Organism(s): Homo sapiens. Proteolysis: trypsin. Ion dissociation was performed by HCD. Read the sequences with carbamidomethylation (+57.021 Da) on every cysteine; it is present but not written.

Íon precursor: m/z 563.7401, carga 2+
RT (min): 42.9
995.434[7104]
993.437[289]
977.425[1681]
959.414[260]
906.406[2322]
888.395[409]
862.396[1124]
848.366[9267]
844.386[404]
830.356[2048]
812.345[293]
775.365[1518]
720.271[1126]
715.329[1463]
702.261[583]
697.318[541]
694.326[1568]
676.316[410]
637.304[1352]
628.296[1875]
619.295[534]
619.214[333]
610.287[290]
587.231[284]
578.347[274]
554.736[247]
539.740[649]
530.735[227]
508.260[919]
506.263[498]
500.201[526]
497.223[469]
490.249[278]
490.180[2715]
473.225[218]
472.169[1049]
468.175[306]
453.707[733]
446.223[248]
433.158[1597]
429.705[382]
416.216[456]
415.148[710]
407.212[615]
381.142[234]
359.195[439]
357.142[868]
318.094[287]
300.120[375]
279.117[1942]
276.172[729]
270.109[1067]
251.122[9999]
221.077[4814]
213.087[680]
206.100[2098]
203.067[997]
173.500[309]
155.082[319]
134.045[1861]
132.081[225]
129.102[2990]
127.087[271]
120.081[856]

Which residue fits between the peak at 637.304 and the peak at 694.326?
A gap of 57.022 fits glycine (G), residue mass 57.021.

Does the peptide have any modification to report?
No modification to report.

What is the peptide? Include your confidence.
{"MFKTEGPDSD": "99%"}

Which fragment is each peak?
120.081 F immonium, 127.087 internal GP-CO, 134.045 y1, 155.082 internal GP, 203.067 y2-H2O, 213.087 internal PD, 221.077 y2, 251.122 a2, 270.109 internal GPD, 276.172 internal FK, 279.117 b2, 300.120 internal PDS, 318.094 y3-H2O, 357.142 internal GPDS, 359.195 internal KTE, 407.212 b3, 415.148 y4-H2O, 416.216 internal KTEG, 433.158 y4, 453.707 b8++, 472.169 y5-H2O, 490.180 y5, 490.249 b4-H2O, 497.223 b9++, 506.263 internal FKTE, 508.260 b4, 554.736 prec-H2O++, 619.295 b5-H2O, 637.304 b5, 676.316 b6-H2O, 694.326 b6, 702.261 y7-H2O, 720.271 y7, 830.356 y8-H2O, 848.366 y8, 888.395 b8-H2O, 906.406 b8, 977.425 y9-H2O, 993.437 b9, 995.434 y9

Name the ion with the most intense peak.
It is a2 at m/z 251.122: the first 2 residues (MF), charge 1+, minus CO.

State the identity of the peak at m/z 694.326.
The signal at m/z 694.326 corresponds to b6, namely the first 6 residues (MFKTEG), charge 1+.

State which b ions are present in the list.
b2, b3, b4, b5, b6, b8 and b9.